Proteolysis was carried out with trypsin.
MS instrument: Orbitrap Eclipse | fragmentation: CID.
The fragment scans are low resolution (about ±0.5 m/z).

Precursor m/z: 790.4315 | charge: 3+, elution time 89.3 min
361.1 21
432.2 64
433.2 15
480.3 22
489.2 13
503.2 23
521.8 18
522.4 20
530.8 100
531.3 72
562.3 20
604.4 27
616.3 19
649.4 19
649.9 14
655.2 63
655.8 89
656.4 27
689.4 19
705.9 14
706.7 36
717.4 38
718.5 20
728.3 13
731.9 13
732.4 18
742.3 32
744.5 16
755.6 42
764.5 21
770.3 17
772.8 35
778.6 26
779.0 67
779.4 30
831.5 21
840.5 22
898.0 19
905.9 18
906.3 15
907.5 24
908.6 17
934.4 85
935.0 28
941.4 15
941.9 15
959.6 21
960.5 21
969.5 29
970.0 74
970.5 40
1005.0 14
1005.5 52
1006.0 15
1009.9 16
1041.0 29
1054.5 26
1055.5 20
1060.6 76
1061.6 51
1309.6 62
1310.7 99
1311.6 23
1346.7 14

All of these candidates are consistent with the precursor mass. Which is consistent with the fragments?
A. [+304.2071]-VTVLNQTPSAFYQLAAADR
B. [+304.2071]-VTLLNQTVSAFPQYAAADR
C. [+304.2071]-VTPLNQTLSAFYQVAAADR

Select A ([+304.2071]-VTVLNQTPSAFYQLAAADR).

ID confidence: secure, 99%
Peak assignments:
  361.1 y3
  432.2 y4
  433.2 y4 M+1
  503.2 y5
  604.4 b3
  616.3 y6
  649.4 b10-H2O^2
  655.8 y12^2
  705.9 y13^2
  717.4 b4
  718.5 b4 M+1
  732.4 b11^2
  744.5 y7
  770.3 y14^2
  831.5 b5
  907.5 y8
  908.6 y8 M+1
  934.4 b14^2
  959.6 b6
  970.0 b15^2
  1005.5 b16^2
  1041.0 b17^2
  1054.5 y9
  1055.5 y9 M+1
  1060.6 b7
  1061.6 b7 M+1
  1309.6 y12